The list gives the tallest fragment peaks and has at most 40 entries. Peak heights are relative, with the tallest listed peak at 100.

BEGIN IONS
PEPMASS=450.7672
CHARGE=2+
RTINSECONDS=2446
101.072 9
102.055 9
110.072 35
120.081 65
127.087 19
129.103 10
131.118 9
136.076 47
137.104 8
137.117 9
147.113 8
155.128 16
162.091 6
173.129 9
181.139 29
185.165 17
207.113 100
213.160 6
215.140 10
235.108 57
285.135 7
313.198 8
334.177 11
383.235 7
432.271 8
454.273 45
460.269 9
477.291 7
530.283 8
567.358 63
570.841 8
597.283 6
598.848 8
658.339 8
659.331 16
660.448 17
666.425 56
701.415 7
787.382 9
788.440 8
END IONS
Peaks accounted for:
  181.139 y1+
  383.235 y3+
  454.273 y4+
  567.358 y5+
  666.425 y6+
  235.108 b2+
  334.177 b3+
  207.113 a2+
  185.165 int VI-CO
  213.160 int VI
  120.081 imm. F
Rank 1: SFVIATTR(+6.02)
Confidence in the match: 0.99
Calculated mass: 899.5172 Da | Precursor mass error: +2.9 ppm | Matched intensity: 57% | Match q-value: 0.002 | Source protein: Vacuolar protein sorting-associated protein 18 homolog (VPS18, Q9P253) | Protein positions: 218-225 | Measured neutral mass: 899.520 Da

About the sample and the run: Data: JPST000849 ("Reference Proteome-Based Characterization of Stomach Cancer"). The sample originates from Homo sapiens. Sample details: strain: SNU-16; material: cells; health: stomach cancer; fraction: fraction 6. Peptides were generated by digestion with trypsin. Acquired on Q Exactive with HCD.